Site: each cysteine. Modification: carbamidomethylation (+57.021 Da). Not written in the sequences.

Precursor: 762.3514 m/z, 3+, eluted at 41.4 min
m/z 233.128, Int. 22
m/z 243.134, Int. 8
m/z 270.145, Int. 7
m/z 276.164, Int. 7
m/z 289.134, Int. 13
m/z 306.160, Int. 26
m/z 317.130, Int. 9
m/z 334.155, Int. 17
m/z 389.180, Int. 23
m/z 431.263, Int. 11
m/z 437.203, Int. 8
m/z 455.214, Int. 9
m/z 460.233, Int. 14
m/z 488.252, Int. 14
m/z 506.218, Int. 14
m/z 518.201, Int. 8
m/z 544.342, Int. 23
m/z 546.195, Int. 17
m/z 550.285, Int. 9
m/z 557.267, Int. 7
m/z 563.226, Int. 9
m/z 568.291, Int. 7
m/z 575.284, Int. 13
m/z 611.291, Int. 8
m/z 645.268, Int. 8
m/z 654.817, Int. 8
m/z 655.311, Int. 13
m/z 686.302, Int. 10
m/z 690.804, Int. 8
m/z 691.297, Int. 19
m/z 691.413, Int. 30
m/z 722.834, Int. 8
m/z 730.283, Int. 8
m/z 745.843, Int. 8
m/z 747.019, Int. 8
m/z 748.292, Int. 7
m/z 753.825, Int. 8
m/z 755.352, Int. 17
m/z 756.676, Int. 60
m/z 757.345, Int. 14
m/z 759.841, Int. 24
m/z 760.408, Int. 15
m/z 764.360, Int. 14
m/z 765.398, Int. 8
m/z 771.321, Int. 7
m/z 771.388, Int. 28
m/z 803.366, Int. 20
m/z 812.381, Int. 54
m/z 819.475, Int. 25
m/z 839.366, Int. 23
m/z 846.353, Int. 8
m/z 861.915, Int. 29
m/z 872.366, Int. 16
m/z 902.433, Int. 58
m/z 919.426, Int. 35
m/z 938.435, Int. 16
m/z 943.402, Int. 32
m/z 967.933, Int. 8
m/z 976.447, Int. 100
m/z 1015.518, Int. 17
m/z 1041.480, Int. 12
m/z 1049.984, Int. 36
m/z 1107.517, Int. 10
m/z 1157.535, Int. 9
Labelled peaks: 289.134 -> internal-KC | 306.160 -> a2+ | 334.155 -> b2+ | 546.195 -> b4-NH3+ | 563.226 -> b4+ | 645.268 -> b5-NH3+ | 755.352 -> y13++ | 756.676 -> prec-NH3+++ | 803.366 -> y14-H2O++ | 812.381 -> y14++ | 861.915 -> y15++ | 919.426 -> y16++ | 967.933 -> y17-NH3++ | 976.447 -> y17++ | 1041.480 -> y18-NH3++ | 1049.984 -> y18++
Ranked matches:
- WFNDVNSSDISDKCEDILK | 90%
Modified residues: only the fixed ones
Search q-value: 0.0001
Neutral mass: 2284.032 Da
Residues whose order the peaks leave open: S7-K19

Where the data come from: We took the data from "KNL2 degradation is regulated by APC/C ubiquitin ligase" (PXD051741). Sampled organism(s): Arabidopsis thaliana. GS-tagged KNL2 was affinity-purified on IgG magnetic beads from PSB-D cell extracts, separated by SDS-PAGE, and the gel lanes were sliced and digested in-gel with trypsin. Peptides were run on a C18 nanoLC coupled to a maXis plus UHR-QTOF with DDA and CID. The sample: extract: IgG bead affinity purification, in-gel tryptic digest. The digest was prepared with trypsin. Instrument | maXis.